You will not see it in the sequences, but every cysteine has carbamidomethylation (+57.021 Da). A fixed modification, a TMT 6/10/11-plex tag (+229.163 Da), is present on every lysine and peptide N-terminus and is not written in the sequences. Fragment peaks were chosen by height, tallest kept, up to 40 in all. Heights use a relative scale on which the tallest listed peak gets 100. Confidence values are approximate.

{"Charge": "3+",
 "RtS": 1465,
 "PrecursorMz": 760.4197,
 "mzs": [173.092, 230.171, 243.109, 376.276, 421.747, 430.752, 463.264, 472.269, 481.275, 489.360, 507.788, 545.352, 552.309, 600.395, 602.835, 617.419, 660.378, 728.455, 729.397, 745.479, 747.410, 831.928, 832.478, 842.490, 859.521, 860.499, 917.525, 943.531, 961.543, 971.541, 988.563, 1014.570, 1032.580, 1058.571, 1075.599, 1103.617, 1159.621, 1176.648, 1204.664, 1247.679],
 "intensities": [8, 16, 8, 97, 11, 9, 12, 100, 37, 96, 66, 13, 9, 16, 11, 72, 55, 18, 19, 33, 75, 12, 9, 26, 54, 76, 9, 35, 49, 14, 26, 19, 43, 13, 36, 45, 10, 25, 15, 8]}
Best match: TTLDSLTAATSENQQLK
Match probability: 99%
Also possible: none
Chemical formula: C91[13C]8H169N23[15N]2O35
Theoretical neutral mass: 2278.2422 Da
Precursor error: -2.2 ppm
Intensity explained: 79%
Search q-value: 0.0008
Taxon: Chlamydomonas reinhardtii
Observed mass: 2278.237 Da
Identified fragments:
m/z 173.092: internal TA
m/z 230.171: intact tag
m/z 243.109: internal NQ
m/z 376.276: y(1)
m/z 421.747: y(5)-NH3²⁺
m/z 489.360: y(2)
m/z 545.352: b(3)
m/z 600.395: y(3)-NH3
m/z 617.419: y(3)
m/z 660.378: b(4)
m/z 728.455: y(4)-NH3
m/z 729.397: b(5)-H2O
m/z 745.479: y(4)
m/z 747.410: b(5)
m/z 842.490: b(6)-H2O
m/z 859.521: y(5)
m/z 860.499: b(6)
m/z 943.531: b(7)-H2O
m/z 961.543: b(7)
m/z 971.541: y(6)-NH3
m/z 988.563: y(6)
m/z 1014.570: b(8)-H2O
m/z 1032.580: b(8)
m/z 1058.571: y(7)-NH3
m/z 1075.599: y(7)
m/z 1103.617: b(9)
m/z 1159.621: y(8)-NH3
m/z 1176.648: y(8)
m/z 1204.664: b(10)
m/z 1247.679: y(9)

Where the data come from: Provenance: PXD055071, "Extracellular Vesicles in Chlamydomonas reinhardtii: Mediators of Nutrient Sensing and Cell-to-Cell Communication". Material from Chlamydomonas reinhardtii was analysed. The sample: material: extracellular vesicles from culture medium. Protease for the digest: trypsin. Instrument: Orbitrap Fusion, HCD.